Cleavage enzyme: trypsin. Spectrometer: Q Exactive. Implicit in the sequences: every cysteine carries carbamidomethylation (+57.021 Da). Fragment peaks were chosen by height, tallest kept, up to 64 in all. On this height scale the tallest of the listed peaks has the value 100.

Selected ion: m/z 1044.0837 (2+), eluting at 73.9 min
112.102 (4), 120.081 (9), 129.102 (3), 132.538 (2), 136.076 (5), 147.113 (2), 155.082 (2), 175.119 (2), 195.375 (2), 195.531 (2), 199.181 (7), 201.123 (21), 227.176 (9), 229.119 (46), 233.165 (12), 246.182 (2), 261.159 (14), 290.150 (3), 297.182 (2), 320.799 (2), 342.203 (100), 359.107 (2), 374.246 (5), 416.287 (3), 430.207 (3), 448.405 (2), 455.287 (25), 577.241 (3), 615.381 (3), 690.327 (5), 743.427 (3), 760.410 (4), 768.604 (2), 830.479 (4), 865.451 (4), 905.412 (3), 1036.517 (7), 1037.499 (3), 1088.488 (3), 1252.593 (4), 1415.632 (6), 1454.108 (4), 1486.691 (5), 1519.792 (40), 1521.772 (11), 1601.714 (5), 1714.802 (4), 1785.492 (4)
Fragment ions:
ion	m/z
y1+	147.113
y2+	246.182
y4+	416.287
y6+	615.381
y8+	830.479
y15+	1519.792
y15++	760.410
b2+	229.119
b3+	342.203
b4+	455.287
y1-H2O+	129.102
a2+	201.123
internal PG	155.082
internal II-CO	199.181
internal II	227.176
internal PGYGMA	577.241
immonium Y	136.076
Plausible peptides:
  DIIIIPGYGMALSQAQGLVK (prob. 99%)
Mods: none
Calculated mass: 2086.1496 Da
Precursor mass error: +1.5 ppm
Share of listed intensity explained: 67%
Backbone bonds with an ion: 9 of 19
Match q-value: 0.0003
Source protein: proton-translocating NAD(P)(+) transhydrogenase (pntB, S5ZVB0)
Measured neutral mass: 2086.153 Da